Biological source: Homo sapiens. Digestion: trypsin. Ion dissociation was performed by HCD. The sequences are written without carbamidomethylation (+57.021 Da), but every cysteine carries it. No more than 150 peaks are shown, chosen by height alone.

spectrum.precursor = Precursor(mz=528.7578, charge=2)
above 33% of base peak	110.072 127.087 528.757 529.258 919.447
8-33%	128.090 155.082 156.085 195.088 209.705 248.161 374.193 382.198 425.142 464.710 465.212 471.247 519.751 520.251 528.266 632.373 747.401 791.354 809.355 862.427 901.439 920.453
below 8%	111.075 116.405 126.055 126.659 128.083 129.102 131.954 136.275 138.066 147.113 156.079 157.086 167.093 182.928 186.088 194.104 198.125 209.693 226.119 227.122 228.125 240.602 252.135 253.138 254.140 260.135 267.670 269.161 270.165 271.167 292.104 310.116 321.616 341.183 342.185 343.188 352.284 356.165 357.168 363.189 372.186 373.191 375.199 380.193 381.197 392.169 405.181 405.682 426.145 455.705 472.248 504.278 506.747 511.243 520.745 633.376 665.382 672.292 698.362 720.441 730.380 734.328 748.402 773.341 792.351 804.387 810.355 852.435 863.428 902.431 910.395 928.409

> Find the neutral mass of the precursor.
Take the m/z, subtract 1.00728, multiply what remains by 2, and you get 1055.501 Da.

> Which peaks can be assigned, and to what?
y1: 147.113
y2: 248.161
y3: 363.189
y5: 632.373
y6: 747.401
y7: 862.427
y8: 919.447
b2: 195.088
b3: 310.116
b4: 425.142
b7: 809.355
b7²⁺: 405.181
b8: 910.395
b8²⁺: 455.705
y1-H2O: 129.102
y6-NH3: 730.380
y8-H2O: 901.439
b3-H2O: 292.104
a2: 167.093
precursor-H2O²⁺: 519.751
precursor²⁺: 528.757
Imm-H: 110.072
Imm-H M+1: 111.075
b7²⁺ M+1: 405.682
b4 M+1: 426.145
precursor-H2O²⁺ M+1: 520.251
precursor²⁺ M+1: 529.258
y5 M+1: 633.376
y6 M+1: 748.402
b7 M+1: 810.355
y7 M+1: 863.428
y8 M+1: 920.453

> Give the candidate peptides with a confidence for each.
1) HGDN[Deamidated]LRDTK | 0.99

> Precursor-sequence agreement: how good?
The error is +1.4 ppm relative to the theoretical m/z of 528.7571.

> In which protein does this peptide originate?
Keratin, type II cytoskeletal 79 (KRT79, Q5XKE5), residues 351 to 359.